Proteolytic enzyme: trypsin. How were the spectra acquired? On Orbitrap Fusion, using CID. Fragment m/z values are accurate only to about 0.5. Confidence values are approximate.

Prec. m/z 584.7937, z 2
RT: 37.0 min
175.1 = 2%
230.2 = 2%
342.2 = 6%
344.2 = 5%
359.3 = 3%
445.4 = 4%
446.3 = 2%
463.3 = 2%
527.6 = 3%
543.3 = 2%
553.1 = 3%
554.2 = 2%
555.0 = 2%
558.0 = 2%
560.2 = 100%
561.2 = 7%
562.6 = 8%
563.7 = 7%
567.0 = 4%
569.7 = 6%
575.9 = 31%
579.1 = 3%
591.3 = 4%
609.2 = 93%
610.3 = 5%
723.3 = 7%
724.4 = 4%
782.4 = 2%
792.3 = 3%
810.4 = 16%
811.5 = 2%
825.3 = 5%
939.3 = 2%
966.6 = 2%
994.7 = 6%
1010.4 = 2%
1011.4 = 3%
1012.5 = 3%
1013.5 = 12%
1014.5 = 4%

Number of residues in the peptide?
Residue count: 8.

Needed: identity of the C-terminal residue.
R (arginine).

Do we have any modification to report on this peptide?
Yes, it carries a TMT 6/10/11-plex tag on the N-terminus.

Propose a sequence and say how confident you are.
* (+229.16)-NTDYSPSR | 0.99

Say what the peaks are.
y1: 175.1
y3-NH3: 342.2
b1: 344.2
y3: 359.3
b3-NH3: 543.3
b3: 560.2
b3 isotope: 561.2
p-H2O²⁺: 575.9
y5-H2O: 591.3
y5: 609.2
y5 isotope: 610.3
b4: 723.3
a5: 782.4
b5-H2O: 792.3
b5: 810.4
b5 isotope: 811.5
y7: 825.3

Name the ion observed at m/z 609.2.
The peak at m/z 609.2 is assigned to y5, which represents the last 5 residues (YSPSR), charge 1+.

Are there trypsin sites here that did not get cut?
No missed sites.